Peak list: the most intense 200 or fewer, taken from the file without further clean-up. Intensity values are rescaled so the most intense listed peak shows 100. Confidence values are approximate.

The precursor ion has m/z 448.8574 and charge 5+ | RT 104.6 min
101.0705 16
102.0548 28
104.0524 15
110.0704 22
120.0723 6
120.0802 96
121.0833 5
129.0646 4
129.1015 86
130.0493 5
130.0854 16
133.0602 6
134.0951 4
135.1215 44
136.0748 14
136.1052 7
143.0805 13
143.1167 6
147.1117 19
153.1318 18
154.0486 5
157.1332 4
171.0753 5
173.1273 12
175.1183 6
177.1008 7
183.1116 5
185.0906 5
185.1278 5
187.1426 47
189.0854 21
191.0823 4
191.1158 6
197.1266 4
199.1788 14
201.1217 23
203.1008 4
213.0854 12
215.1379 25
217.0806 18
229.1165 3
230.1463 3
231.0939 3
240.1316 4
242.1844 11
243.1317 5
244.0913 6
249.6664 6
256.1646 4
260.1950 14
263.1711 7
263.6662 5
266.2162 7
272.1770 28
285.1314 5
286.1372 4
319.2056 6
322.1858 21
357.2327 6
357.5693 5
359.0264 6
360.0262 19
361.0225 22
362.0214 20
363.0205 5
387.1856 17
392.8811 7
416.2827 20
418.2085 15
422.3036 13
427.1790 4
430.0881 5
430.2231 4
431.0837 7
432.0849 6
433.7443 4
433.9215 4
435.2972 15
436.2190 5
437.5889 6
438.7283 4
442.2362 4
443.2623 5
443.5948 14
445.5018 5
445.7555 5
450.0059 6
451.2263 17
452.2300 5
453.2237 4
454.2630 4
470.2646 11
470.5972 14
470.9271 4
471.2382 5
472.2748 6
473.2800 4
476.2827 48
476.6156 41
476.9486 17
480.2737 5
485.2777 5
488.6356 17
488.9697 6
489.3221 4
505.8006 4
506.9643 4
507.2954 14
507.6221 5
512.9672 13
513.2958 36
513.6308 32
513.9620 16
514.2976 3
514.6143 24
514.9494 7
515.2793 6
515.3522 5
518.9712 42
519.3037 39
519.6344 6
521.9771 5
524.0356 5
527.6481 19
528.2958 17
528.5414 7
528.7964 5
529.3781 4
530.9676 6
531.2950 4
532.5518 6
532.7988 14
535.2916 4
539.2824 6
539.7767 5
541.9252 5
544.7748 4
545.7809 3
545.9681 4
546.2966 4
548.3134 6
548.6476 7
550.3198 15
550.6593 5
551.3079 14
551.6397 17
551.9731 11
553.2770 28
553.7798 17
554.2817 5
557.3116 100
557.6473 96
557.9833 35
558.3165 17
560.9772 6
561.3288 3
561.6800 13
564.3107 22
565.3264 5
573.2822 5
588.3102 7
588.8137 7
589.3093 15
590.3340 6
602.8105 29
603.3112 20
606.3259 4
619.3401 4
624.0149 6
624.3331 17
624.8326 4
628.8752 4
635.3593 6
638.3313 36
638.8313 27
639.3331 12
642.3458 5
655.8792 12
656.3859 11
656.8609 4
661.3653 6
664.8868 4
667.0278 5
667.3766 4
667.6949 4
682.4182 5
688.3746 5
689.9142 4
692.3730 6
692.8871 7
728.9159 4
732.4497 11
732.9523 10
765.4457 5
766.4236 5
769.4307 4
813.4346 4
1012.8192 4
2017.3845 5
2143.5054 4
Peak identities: 147.11 y(1) +K, 260.20 y(2) +I, 529.38 y(4) +LR, 357.23 y(8)+++, 443.26 y(10)+++ +EE, 476.28 y(11)+++ +V, 518.97 y(12)+++ +Q, 557.31 y(13)+++ +D, 590.33 y(14)+++ +V, 624.01 y(15)+++ +T, 667.03 y(16)+++ +E, 242.18 b(2) +IK, 472.27 b(4) +ET, 129.10 y(1)-H2O, 130.09 y(1)-NH3, 655.88 y(10)-NH3++, 769.43 y(12)-NH3++, 454.26 b(4)-H2O, 101.07 imm(Q), 102.05 imm(E), 357.57 y(8)+++ isotope, 476.62 y(11)+++ isotope, 476.95 y(11)+++ 2nd isotope, 519.30 y(12)+++ isotope, 519.63 y(12)+++ 2nd isotope, 557.65 y(13)+++ isotope, 557.98 y(13)+++ 2nd isotope, 558.32 y(13)+++ 3rd isotope, 656.39 y(10)-NH3++ isotope
Proposed peptide: IKETVDQVEELRRDLRIK
Est. probability: 99%
Mods: none; Formula: C96H170N30O31; Monoisotopic mass: 2239.2648 Da; Matched intensity: 29%; Species: Homo sapiens; Observed mass: 2239.251 Da

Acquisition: The biological material was derived from Homo sapiens. Proteolysis: trypsin. The fragmentation method was HCD.